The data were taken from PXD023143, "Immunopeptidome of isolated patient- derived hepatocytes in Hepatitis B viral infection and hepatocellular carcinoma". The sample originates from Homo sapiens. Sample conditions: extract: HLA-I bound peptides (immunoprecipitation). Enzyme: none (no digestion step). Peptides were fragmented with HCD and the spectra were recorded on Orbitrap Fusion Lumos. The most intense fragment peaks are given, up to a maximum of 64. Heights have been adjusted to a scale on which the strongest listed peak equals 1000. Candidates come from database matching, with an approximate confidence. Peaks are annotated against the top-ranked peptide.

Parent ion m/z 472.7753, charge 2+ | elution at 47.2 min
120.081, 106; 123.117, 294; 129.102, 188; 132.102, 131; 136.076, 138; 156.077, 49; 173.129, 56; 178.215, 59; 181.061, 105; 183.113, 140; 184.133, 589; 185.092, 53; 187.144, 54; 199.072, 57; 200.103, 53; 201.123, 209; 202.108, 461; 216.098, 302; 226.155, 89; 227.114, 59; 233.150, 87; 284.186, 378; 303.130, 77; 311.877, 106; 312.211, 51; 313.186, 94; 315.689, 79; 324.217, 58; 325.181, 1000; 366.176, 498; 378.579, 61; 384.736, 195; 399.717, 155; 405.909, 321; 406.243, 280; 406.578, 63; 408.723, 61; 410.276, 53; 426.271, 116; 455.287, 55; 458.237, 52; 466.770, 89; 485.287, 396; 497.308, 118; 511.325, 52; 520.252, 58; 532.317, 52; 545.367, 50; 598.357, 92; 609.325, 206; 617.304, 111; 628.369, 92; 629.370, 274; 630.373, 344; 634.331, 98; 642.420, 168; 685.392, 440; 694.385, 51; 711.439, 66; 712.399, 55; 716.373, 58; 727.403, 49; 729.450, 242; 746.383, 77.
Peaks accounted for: 132.102 y1 +L, 233.150 y2 +T, 545.367 y5 +KIA, 642.420 y6 +P, 729.450 y7 +S, 216.098 b2 +SQ, 303.130 b3 +S, 712.399 b7, 711.439 y7-H2O, 199.072 b2-NH3, 694.385 b7-H2O
Hits:
1. SQSPKIATL (0.90)
PTMs: none; Mass error: +2.3 ppm; Intensity explained: 13%; Backbone bonds with an ion: 5 of 8; Protein: Glucokinase regulatory protein (GCKR, Q14397); Species: Homo sapiens; Measured neutral mass: 943.536 Da